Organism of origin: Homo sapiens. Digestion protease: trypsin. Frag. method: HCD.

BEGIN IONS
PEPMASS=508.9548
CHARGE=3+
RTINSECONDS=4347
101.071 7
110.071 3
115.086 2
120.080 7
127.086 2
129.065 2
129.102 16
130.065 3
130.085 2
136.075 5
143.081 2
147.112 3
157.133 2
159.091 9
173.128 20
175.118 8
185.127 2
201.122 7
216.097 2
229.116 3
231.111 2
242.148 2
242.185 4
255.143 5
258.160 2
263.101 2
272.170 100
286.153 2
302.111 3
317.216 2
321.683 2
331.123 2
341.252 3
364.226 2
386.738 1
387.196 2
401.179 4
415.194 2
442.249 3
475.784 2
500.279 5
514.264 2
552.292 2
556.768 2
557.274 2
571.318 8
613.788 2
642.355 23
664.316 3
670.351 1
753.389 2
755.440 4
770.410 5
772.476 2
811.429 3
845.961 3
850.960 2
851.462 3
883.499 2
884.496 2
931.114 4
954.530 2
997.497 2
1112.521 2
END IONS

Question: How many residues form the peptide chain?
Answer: 13 residues long.

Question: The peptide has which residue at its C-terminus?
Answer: Arginine, symbol R.

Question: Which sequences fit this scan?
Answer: IKVWDLQAALDPR [0.99]

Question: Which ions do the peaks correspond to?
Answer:
mz,ion
101.071,imm Q
115.086,int. AA-CO
143.081,int. AA
157.133,int. AL-CO
159.091,imm W
175.118,y1+
185.127,int. AL
201.122,int. DL-CO
229.116,int. DL
242.148,int. LQ
242.185,b2+
255.143,y2-NH3+
258.160,int. VW-CO
272.170,y2+
286.153,int. VW
302.111,int. WD
321.683,b5++
341.252,b3+
387.196,y3+
401.179,int. VWD
415.194,int. WDL
442.249,b7++
500.279,y4+
514.264,int. VWDL
571.318,y5+
642.355,b5+
753.389,y7-NH3+
755.440,b6+
770.410,y7+
883.499,b7+
884.496,b7+ iso1
954.530,b8+

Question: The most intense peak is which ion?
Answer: Identity of m/z 272.170: y2+ - the last 2 residues (PR), charge 1+.